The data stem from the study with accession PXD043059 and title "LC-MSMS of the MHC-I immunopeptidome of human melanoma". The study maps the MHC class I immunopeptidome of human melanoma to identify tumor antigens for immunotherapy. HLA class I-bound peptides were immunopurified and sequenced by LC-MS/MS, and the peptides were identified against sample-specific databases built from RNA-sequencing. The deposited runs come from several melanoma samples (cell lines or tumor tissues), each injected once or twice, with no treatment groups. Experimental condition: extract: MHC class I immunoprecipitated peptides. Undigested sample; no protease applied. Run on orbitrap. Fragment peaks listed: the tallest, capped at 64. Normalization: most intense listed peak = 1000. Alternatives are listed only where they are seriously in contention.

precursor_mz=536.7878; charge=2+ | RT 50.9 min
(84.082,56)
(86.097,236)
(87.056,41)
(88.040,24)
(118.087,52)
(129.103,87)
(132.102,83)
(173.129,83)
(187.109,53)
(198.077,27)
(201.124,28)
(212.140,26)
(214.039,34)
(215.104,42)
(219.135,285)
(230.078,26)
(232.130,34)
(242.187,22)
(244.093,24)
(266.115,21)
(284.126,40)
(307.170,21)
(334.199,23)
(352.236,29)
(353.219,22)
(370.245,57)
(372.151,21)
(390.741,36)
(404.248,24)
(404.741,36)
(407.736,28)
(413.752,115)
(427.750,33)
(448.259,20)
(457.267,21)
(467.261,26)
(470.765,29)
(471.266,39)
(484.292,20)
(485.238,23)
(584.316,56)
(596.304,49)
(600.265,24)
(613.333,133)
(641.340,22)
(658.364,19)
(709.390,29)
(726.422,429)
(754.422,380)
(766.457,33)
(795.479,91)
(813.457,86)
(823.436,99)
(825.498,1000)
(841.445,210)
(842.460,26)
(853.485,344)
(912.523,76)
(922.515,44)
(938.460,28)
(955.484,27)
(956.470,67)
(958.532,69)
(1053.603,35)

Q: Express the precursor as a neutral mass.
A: 1071.561 Da, i.e. (m/z − 1.00728) × 2.

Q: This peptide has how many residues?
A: It contains 9 residues.

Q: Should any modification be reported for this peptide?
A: None.

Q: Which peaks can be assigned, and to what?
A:
y1 118.087
y2 232.130
b2 242.187
b3 370.245
b4 484.292
b5 613.333
b5^2 307.170
b6 726.422
b7 841.445
b8 955.484
y2-17 215.104
b3-18 352.236
b3-17 353.219
b4-17 467.261
b5-17 596.304
b6-17 709.390
b7-18 823.436
b8-17 938.460
internal QNE 372.151
internal LQNE 485.238
imm(K-17) 84.082
imm(L/I) 86.097
imm(N) 87.056
imm(D) 88.040

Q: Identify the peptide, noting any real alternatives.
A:
1) KLQNELDNV [99%]

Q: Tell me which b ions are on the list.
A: b2, b3, b4, b5, b6, b7 and b8.